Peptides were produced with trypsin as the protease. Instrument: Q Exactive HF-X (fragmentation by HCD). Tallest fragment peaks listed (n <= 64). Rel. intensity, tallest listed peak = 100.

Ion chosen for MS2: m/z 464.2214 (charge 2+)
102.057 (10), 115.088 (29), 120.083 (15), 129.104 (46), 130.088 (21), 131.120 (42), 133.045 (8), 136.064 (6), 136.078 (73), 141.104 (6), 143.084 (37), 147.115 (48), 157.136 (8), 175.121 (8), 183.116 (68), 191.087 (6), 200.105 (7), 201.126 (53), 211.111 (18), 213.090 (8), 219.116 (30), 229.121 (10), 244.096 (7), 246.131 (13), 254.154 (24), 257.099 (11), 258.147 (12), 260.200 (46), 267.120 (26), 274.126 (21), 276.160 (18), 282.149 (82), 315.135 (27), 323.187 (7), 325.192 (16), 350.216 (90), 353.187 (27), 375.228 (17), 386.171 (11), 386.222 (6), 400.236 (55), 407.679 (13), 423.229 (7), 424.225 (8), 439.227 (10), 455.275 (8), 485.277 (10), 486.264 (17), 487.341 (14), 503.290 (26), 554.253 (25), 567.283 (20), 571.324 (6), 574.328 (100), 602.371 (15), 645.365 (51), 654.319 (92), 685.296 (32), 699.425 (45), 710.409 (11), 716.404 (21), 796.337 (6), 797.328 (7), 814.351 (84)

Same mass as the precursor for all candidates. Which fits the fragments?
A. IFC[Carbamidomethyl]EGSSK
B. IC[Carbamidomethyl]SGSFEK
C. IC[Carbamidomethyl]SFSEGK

Answer: B (IC[Carbamidomethyl]SGSFEK).

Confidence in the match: secure, 99%
Peak identities:
147.115 → y1 +K
276.160 → y2 +E
423.229 → y3 +F
567.283 → y5 +GS
654.319 → y6 +S
814.351 → y7 +C[Carbamidomethyl]
407.679 → y7 2+
274.126 → b2 +IC[Carbamidomethyl]
129.104 → y1-H2O
130.088 → y1-NH3
258.147 → y2-H2O
796.337 → y7-H2O
797.328 → y7-NH3
246.131 → a2
102.057 → imm(E)
120.083 → imm(F)
133.045 → imm(C(cam))